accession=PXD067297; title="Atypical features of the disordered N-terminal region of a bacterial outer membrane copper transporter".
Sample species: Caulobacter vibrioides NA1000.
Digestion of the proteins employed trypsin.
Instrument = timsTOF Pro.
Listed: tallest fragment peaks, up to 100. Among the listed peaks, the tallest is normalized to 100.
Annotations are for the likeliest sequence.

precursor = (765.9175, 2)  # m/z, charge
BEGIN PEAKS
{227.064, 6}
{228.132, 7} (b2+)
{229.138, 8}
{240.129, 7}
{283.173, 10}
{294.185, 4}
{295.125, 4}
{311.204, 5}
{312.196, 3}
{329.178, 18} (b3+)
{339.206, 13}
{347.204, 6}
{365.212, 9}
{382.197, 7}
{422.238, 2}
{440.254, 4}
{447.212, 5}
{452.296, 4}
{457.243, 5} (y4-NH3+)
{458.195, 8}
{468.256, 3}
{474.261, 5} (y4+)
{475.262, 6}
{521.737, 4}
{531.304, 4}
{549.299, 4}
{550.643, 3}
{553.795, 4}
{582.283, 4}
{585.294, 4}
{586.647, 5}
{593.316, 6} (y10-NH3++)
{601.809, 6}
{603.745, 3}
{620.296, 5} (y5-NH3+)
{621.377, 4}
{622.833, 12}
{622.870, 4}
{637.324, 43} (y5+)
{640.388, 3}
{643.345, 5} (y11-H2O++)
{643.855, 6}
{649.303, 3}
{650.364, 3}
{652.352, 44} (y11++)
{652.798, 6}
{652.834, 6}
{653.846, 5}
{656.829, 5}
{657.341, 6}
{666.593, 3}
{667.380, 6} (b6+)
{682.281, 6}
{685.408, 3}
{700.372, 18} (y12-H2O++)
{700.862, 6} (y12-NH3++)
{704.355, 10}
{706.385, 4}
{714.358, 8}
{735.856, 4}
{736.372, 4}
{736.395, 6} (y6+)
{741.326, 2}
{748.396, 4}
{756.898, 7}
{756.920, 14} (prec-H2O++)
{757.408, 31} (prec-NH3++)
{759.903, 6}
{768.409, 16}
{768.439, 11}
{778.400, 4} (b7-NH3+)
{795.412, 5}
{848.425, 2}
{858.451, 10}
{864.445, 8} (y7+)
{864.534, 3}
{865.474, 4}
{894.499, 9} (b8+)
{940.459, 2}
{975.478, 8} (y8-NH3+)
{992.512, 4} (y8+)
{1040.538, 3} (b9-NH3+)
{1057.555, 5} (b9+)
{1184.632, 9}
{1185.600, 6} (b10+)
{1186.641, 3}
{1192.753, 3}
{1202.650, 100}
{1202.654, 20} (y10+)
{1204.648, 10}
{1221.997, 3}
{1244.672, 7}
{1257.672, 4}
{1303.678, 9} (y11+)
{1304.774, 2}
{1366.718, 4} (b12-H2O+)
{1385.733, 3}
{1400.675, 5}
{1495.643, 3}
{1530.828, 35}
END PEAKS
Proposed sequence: LNTPIQQVYQAQK
Chance of being right: 0.99
Molecular formula: C68H111N19O21 | Matched intensity: 37% | Backbone bonds with an ion: 8 of 12 | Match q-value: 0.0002 | Measured neutral mass: 1529.820 Da | Stretches of unproven order: L1-N2, P4-I5, A11-K13